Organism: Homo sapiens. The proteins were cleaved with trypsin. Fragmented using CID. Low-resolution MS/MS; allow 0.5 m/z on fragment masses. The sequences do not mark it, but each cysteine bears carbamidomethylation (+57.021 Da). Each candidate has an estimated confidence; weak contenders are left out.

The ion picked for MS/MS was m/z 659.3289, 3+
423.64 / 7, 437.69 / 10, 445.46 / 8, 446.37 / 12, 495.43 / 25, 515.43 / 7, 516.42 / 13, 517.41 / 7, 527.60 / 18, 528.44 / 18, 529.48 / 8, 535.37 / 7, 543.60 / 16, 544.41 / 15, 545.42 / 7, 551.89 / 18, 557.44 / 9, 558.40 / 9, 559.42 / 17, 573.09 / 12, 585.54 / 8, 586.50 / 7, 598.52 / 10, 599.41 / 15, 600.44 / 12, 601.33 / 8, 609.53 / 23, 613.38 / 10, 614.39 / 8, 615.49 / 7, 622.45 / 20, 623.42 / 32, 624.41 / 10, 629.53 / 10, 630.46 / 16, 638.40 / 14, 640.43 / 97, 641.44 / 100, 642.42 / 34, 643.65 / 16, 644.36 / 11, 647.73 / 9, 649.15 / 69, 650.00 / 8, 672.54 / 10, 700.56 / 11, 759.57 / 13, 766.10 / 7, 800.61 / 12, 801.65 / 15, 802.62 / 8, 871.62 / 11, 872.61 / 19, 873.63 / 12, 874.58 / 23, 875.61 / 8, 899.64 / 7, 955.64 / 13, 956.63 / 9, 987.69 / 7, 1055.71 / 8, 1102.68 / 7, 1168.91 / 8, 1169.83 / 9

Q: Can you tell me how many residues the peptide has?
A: The peptide has 17 residues.

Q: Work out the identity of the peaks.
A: [(446.37, "y4"), (559.42, "y5 +I"), (672.54, "y6 +I"), (759.57, "y7 +S"), (987.69, "y9 +LD"), (800.61, "y14^2"), (495.43, "b8^2"), (609.53, "b10^2 +LD"), (766.10, "b13^2 +SII"), (801.65, "b14^2 +A"), (700.56, "b12-H2O^2"), (437.69, "y8^2 or b7^2"), (551.89, "y10^2 or b9^2"), (874.58, "y8 or b7")]

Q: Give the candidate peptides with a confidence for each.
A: M[Oxidation]DNNRNLDLDSIIAEVK
Conf.: 0.99
Other candidates: none

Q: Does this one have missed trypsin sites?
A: missed=1; after R5.

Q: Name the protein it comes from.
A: Keratin, type II cytoskeletal 75 (KRT75, O95678), residues 308 to 324 (other genes whose proteins hold it: 5).